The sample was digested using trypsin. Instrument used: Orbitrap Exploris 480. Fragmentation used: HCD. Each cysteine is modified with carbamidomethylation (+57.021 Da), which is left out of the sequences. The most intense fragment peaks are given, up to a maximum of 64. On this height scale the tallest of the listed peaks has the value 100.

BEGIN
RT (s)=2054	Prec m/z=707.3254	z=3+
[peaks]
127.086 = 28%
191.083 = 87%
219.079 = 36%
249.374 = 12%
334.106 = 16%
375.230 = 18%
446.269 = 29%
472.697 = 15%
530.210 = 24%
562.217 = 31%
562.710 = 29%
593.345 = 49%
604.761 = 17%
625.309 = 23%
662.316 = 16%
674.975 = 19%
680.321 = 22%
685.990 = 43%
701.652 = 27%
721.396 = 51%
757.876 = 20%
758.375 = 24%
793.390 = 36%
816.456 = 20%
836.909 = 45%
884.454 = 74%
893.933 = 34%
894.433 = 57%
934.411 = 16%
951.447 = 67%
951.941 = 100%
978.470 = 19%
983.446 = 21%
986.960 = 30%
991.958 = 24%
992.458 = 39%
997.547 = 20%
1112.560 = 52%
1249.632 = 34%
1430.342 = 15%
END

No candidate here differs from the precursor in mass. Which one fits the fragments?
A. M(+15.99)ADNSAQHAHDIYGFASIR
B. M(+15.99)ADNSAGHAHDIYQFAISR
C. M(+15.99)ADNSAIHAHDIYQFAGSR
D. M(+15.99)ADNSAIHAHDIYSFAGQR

Option B.

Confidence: confident, 99%
Assigned peaks: y3 at 375.23, y4 at 446.27, y5 at 593.35, y6 at 721.40, y7 at 884.45, y8 at 997.55, y9 at 1112.56, y10 at 1249.63, y10^2+ at 625.31, y13^2+ at 757.88, y14^2+ at 793.39, y15^2+ at 836.91, y16^2+ at 893.93, y17^2+ at 951.45, y18^2+ at 986.96, b2 at 219.08, b3 at 334.11, b11^2+ at 562.22, y18-NH3^2+ at 978.47, a2 at 191.08, precursor-CH4SO^3+ at 685.99, precursor-NH3^3+ at 701.65, y13^2+ 13C at 758.38, y16^2+ 13C at 894.43, y17^2+ 13C at 951.94